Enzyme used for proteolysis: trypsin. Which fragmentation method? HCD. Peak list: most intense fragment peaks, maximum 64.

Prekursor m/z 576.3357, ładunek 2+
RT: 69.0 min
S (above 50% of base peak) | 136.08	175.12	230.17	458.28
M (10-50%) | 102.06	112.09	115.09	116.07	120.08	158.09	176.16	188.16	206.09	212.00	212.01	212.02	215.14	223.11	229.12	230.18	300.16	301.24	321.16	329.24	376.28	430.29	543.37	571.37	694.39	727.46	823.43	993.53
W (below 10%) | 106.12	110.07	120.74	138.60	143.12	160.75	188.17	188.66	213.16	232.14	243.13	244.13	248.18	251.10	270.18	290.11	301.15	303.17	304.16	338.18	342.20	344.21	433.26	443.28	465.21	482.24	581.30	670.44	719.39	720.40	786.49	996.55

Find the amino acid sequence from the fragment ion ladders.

In neutral form, the 2+ precursor at m/z 576.3357 has a mass of 1150.657 Da.

y ions, from the C-terminus, starting at water plus a proton (19.018):
y1 175.12: +156.10 = R
y2 338.18: +163.06 = Y
y4 482.24: +144.06 = a gap that fits G + S (order open)
y5 581.30: +99.06 = V
y6 694.39: +113.09 = L/I
y7 823.43: +129.04 = perhaps E
Intact peptide (MH+) less the final y ion: 328.23 = V with the terminal +229.16

b series, read from the N-terminus, beginning at a proton (1.007):
b1 329.24: +328.23 = V with the terminal +229.16
b2 458.28: +129.04 = perhaps E
b3 571.37: +113.09 = L/I
b4 670.44: +99.07 = V
b5 727.46: +57.02 = G
Going from the last b ion to the whole peptide (MH+ minus water): 406.19 = an unread stretch

b 727.46 plus y 338.18 differs from the neutral mass plus two protons by 87.03 = S

Putting the steps together: (tmt)-V[129.04]LVGSYR. This is not a full sequence. I and L are not distinguished.

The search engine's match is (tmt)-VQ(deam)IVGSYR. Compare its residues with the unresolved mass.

129.04 Da is Q(deam), whose residues add up to 129.043.
Calculated mass 1150.655 Da; observed 1150.657 Da.

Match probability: 0.99
Peak identities: 175.12 y(1); 338.18 y(2); 482.24 y(4); 581.30 y(5); 694.39 y(6); 823.43 y(7); 329.24 b(1); 458.28 b(2); 571.37 b(3); 670.44 b(4); 727.46 b(5); 158.09 y(1)-NH3; 321.16 y(2)-NH3; 465.21 y(4)-NH3; 301.24 a(1); 430.29 a(2); 543.37 a(3); 213.16 int(IV); 215.14 int(Q(deam)I-CO); 223.11 int(SY-CO); 243.13 int(Q(deam)I); 244.13 int(VGS); 251.10 int(SY); 270.18 int(IVG); 342.20 int(Q(deam)IV); 112.09 imm(R-NH3); 136.08 imm(Y); 230.17 cleaved tag